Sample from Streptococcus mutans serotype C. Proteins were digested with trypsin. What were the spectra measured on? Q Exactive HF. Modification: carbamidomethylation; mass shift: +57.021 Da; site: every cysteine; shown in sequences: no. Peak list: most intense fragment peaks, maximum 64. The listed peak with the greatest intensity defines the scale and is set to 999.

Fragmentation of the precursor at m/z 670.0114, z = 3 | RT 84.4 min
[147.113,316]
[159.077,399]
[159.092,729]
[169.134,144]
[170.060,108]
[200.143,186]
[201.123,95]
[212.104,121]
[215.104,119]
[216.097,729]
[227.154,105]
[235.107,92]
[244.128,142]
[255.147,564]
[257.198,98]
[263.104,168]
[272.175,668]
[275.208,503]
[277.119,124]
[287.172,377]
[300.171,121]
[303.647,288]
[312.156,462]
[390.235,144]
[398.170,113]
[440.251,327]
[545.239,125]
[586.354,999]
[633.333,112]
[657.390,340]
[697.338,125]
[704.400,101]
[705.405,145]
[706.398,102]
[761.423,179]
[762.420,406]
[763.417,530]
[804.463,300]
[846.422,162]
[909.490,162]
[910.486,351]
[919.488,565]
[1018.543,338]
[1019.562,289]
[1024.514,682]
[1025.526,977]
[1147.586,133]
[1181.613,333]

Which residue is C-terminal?
It is lysine (K).

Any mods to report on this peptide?
None to report.

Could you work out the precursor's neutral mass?
2007.012 Da, where the mass equals 3 times (m/z − 1.00728).

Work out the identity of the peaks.
586.35 is y(5), 159.09 is imm W, 272.18 is a(2), 919.49 is y(8), 275.21 is y(2), 312.16 is internal-PVD, 657.39 is y(6), 1018.54 is y(9), 440.25 is internal-PVDK, 147.11 is y(1), 804.46 is y(7), 846.42 is y(15)-NH3++, 390.24 is y(3), 1147.59 is y(10), 697.34 is b(6)-NH3, 300.17 is b(2), 257.20 is y(2)-H2O

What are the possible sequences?
WLQTQGFEVDFAPVDKK
How sure: near certain, 99%

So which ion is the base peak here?
The peak at m/z 586.354 is assigned to y(5), which represents the last 5 residues (PVDKK), charge 1+.

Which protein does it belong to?
Cysteine desulfurase (IGS65_003920, A0AAX1K561), residues 107 to 123.

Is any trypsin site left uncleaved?
1, on the C-terminal side of K16.